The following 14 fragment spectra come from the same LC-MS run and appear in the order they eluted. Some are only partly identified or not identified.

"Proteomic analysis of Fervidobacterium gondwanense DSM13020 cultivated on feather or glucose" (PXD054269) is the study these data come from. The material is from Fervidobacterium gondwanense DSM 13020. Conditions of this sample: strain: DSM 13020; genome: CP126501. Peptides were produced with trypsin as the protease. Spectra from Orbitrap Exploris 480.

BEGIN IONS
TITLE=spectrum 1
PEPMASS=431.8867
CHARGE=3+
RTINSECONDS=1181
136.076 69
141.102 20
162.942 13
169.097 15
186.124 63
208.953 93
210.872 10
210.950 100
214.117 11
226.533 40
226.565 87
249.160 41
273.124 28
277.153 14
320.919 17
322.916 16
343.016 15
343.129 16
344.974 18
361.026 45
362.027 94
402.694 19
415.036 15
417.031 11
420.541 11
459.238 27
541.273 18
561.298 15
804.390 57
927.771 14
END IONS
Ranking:
- NVYLNEEERK (90%)
Modifications: none | Theoretical neutral mass: 1292.6361 Da | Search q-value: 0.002
Marked peaks: {"immonium Y": 136.076, "a2": 186.124, "y6": 804.390, "y7^2": 459.238, "y6^2": 402.694, "y4": 561.298, "b2": 214.117}

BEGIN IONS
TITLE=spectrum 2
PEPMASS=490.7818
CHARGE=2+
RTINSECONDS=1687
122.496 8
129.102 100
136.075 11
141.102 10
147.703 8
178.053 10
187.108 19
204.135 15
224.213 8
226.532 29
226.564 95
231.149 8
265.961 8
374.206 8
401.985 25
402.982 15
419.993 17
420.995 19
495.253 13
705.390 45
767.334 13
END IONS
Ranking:
- KFPLYQGK (90%)
Modifications: none | Theoretical neutral mass: 979.5491 Da | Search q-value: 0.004
Marked peaks: {"y1-H2O": 129.102, "y6": 705.390, "y2-NH3": 187.108, "y2": 204.135, "y4": 495.253, "immonium Y": 136.075, "internal PLY": 374.206}

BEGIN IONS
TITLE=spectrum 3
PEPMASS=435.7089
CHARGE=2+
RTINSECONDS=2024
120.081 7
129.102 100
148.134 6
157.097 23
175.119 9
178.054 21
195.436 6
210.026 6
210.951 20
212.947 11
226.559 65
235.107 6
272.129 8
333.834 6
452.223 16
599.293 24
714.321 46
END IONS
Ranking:
- GVDFYNR (99%)
Modifications: none | Theoretical neutral mass: 869.4032 Da | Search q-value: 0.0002
Marked peaks: {"a2": 129.102, "y5": 714.321, "y4": 599.293, "b2": 157.097, "y3": 452.223, "y1": 175.119, "immonium F": 120.081}

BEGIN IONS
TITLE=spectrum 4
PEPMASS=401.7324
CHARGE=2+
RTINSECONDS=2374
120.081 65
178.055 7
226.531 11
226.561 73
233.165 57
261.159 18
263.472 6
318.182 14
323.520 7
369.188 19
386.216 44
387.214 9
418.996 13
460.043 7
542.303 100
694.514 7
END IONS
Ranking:
- FIGVPGGR (90%)
Modifications: none | Theoretical neutral mass: 801.4497 Da | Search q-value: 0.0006
Marked peaks: {"y6": 542.303, "immonium F": 120.081, "a2": 233.165, "y4": 386.216, "y4-NH3": 369.188, "b2": 261.159, "b3": 318.182}

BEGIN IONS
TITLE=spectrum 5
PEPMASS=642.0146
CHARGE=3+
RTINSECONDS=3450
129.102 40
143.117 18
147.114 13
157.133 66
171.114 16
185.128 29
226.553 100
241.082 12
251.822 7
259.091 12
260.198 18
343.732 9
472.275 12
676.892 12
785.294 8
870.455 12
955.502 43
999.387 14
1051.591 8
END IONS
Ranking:
- AIEEEVGIKPGEVTPDLK (90%)
Modifications: none | Theoretical neutral mass: 1923.0201 Da | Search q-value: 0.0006
Marked peaks: {"a2": 157.133, "y9": 955.502, "y1-H2O": 129.102, "b2": 185.128, "internal GI-CO": 143.117, "y2": 260.198, "internal GI": 171.114, "y1": 147.114, "internal EE": 259.091, "y4": 472.275, "y16^2": 870.455, "internal EE-H2O": 241.082, "y13^2": 676.892}

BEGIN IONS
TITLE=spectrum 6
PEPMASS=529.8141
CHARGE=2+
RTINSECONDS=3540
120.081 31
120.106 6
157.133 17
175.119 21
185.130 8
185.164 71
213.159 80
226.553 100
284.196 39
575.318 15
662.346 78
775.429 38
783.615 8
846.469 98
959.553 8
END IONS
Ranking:
- VLAISAITDR (99%)
Modifications: none | Theoretical neutral mass: 1057.6132 Da | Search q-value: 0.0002
Marked peaks: {"y8": 846.469, "b2": 213.159, "y6": 662.346, "a2": 185.164, "b3": 284.196, "y7": 775.429, "y1": 175.119, "internal LA-CO": 157.133, "y5": 575.318, "y9": 959.553, "internal LA": 185.130}

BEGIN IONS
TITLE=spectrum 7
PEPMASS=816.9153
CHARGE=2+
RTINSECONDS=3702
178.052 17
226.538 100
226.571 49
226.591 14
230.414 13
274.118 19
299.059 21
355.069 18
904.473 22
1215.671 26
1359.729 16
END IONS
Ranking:
- SWGSPTITNDGVSIAK (60%)
- something else (40%)
Marked peaks: {"y12": 1215.671, "y9": 904.473, "b2": 274.118, "y14": 1359.729}

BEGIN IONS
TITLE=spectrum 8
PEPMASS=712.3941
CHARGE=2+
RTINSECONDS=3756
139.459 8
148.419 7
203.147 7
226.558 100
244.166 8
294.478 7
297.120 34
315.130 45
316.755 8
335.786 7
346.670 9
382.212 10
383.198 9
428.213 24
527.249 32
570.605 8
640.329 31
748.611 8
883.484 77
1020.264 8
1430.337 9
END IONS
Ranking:
- EGQLIPSAAAEIPK (90%)
Modifications: none | Theoretical neutral mass: 1422.7718 Da | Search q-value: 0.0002
Marked peaks: {"y9": 883.484, "b3": 315.130, "b3-H2O": 297.120, "internal PSAAAE": 527.249, "b4": 428.213, "y2": 244.166}

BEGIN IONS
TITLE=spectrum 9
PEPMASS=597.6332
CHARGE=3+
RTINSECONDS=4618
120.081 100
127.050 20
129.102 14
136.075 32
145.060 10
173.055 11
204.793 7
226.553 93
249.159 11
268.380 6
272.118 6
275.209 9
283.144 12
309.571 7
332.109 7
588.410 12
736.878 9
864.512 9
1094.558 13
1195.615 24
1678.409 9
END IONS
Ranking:
- GDFYLTDDEFSIIKK (90%)
Modifications: none | Theoretical neutral mass: 1789.8774 Da | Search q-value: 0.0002
Marked peaks: {"immonium F": 120.081, "immonium Y": 136.075, "y10": 1195.615, "y1-H2O": 129.102, "y9": 1094.558, "y5": 588.410, "b2": 173.055, "a2": 145.060, "y2": 275.209, "y7": 864.512, "internal TDD": 332.109}

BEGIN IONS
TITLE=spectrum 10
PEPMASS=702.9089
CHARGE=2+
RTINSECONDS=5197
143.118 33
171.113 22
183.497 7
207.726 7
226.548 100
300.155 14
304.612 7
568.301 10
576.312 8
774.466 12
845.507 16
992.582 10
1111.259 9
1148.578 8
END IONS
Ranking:
- GIELFASNSILIK (90%)
Modifications: none | Theoretical neutral mass: 1403.8024 Da | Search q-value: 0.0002
Marked peaks: {"a2": 143.118, "b2": 171.113, "y8": 845.507, "b3": 300.155, "y7": 774.466, "y9": 992.582}

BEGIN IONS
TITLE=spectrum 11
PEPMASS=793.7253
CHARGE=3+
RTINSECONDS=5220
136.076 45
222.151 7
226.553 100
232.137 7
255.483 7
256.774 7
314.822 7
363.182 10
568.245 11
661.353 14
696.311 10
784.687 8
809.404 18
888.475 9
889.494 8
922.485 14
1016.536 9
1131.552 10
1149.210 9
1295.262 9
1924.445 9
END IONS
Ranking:
- MAHEVGALLYYDGANLNAIMGR (90%)
Modifications: none | Theoretical neutral mass: 2378.1511 Da | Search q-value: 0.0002
Marked peaks: {"immonium Y": 136.076, "b8": 809.404, "y6": 661.353, "b9": 922.485, "b5": 568.245, "y3": 363.182, "y11": 1131.552, "b7": 696.311, "y10": 1016.536, "y8": 888.475, "y2": 232.137}

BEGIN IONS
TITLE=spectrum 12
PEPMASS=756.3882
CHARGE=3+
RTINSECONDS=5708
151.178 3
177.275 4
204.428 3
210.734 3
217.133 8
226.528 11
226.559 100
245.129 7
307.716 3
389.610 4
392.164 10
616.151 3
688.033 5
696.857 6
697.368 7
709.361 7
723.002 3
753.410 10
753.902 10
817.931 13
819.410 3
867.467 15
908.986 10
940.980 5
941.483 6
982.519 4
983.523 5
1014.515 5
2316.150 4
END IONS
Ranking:
- AAPFM[Oxidation]VELYGMFINAAPRPR (90%)
Modifications: oxidation on M5 | Theoretical neutral mass: 2266.1391 Da | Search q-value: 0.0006
Marked peaks: {"y15^2": 867.467, "y14^2": 817.931, "y13^2": 753.410, "y16-CH4SO^2": 908.986, "y12^2": 696.857, "y16^2 iso1": 941.483, "y17^2": 1014.515, "y16^2": 940.980, "y17-CH4SO^2": 982.519}

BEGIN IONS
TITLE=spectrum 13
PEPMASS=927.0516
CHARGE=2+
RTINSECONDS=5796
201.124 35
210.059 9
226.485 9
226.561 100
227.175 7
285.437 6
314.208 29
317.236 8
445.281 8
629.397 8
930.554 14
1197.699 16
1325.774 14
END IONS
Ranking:
- TVLITGAGPIGLMAIQVAK (90%)
Modifications: none | Theoretical neutral mass: 1852.0856 Da | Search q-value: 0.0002
Marked peaks: {"b2": 201.124, "b3": 314.208, "y12": 1197.699, "y9": 930.554, "y14": 1325.774, "y6": 629.397, "y4": 445.281, "internal LI": 227.175}

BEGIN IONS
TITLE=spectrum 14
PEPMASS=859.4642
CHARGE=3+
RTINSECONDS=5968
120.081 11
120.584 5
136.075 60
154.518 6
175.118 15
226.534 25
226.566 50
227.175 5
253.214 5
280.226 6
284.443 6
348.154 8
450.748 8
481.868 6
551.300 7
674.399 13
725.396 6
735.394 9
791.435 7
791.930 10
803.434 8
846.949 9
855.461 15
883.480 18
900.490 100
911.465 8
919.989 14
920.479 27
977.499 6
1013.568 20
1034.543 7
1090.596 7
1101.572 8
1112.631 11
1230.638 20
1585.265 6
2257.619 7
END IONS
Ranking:
- ILGVDTNGIFAEYAVIPETVLWR (90%)
Modifications: none | Theoretical neutral mass: 2575.3686 Da | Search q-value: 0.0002
Marked peaks: {"y7": 900.490, "immonium Y": 136.075, "y8": 1013.568, "b12": 1230.638, "b9": 883.480, "y1": 175.118, "y5": 674.399, "immonium F": 120.081, "y9": 1112.631, "y7^2": 450.748, "internal FAE": 348.154, "y6": 803.434, "b11": 1101.572, "b2": 227.175}